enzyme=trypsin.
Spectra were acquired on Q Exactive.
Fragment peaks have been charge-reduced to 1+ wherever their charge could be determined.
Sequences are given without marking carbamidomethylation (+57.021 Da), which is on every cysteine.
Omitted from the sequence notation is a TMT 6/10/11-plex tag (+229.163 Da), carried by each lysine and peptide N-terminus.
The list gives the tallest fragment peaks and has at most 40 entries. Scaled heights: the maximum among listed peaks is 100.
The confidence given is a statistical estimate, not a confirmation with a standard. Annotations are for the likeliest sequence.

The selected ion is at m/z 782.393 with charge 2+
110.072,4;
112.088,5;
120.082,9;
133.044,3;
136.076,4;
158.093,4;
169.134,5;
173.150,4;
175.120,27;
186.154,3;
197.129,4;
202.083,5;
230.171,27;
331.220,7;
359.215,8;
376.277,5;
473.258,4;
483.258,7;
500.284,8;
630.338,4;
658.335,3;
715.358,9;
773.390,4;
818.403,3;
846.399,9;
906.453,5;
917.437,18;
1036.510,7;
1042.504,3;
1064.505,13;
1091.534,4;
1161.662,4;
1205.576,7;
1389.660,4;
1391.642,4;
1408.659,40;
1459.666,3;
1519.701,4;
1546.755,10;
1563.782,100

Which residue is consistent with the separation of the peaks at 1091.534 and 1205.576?
The spacing comes out at 114.042. That corresponds to asparagine (N), residue mass 114.043.

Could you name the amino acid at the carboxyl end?
R (arginine).

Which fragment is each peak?
parent 1563.782
y1 175.120
cleaved tag 230.171
b7 917.437
b8 1064.505
b5 715.358
b6 846.399
Imm-F 120.082
y4 500.284
b1 359.215
y11 1205.576
y4-NH3 483.258
a1 331.220
a8 1036.510
y8 906.453
Imm-R-NH3 112.088
y1-NH3 158.093
y10 1091.534
b2 473.258
b11 1389.660
a4 630.338
parent-H2O++ 773.390
a6 818.403
b4 658.335

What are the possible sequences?
1. ENGQGMAFPVER (99%)

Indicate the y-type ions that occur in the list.
y1, y4, y8, y10 and y11.